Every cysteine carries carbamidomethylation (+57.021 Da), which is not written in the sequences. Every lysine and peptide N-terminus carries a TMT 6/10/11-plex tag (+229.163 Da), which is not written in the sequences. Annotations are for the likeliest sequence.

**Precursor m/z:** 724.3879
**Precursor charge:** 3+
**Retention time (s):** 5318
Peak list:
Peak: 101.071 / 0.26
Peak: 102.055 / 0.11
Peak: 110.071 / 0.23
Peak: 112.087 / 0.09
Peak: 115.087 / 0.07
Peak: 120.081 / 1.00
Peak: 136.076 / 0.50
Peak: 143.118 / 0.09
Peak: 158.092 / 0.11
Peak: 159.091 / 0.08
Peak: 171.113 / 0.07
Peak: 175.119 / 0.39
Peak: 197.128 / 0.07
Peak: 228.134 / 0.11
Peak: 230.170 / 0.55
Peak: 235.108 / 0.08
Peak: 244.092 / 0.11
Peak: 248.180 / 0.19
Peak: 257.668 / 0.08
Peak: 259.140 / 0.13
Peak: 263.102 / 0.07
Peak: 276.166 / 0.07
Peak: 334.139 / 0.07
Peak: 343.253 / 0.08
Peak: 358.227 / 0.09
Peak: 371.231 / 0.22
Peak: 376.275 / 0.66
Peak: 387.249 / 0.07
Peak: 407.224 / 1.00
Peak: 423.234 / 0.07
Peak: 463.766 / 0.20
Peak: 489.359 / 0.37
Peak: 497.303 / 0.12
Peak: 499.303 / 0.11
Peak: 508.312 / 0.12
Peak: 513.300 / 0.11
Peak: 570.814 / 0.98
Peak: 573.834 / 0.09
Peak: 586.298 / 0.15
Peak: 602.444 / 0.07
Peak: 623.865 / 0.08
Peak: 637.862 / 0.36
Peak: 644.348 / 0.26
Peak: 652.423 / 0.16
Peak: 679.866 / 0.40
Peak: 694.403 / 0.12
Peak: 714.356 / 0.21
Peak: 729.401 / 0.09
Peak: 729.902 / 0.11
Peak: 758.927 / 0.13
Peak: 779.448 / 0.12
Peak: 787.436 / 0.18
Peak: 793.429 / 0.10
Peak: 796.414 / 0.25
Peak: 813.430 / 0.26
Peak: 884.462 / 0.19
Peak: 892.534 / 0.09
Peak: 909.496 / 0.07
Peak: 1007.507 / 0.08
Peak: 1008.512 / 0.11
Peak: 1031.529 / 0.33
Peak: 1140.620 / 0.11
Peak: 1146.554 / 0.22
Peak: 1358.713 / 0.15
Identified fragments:
175.119  y1
276.166  y2
423.234  y3
586.298  y4
714.356  y5
884.462  y7
1031.529  y8
1146.554  y9
358.227  b1
257.668  b2²⁺
407.224  b5²⁺
463.766  b6²⁺
513.300  b7²⁺
1140.620  b8
570.814  b8²⁺
644.348  b9²⁺
679.866  b10²⁺
729.401  b11²⁺
793.429  b12²⁺
158.092  y1-NH3
259.140  y2-NH3
497.303  b2-NH3
796.414  b5-NH3
909.496  b6-NH3
143.118  int(AV-CO)
171.113  int(AV)
228.134  int(VQ)
235.108  int(DF-CO)
263.102  int(DF)
334.139  int(DFA)
101.071  Q immonium
112.087  R-NH3 immonium
120.081  F immonium
136.076  Y immonium
230.170  whole tag
729.902  b11²⁺ isotope
Putative peptide: QRPSDLVDFAVQYFTR - 99%
Matched intensity: 66% | Source protein: cAMP-dependent protein kinase type II-alpha regulatory subunit (PRKAR2A, I3J015) | Location: 23-38 | Species: Oreochromis niloticus | Observed mass: 2170.142 Da | Stretches of unproven order: P3-D5

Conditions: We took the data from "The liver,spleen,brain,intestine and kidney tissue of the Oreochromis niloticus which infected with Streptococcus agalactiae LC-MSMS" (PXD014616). The sample was prepared from Oreochromis niloticus niloticus. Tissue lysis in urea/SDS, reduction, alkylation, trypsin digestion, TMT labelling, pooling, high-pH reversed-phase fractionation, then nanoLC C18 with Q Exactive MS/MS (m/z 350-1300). The sample: fraction: 10. Peptides were produced with trypsin as the protease. Instrument: Q Exactive, HCD.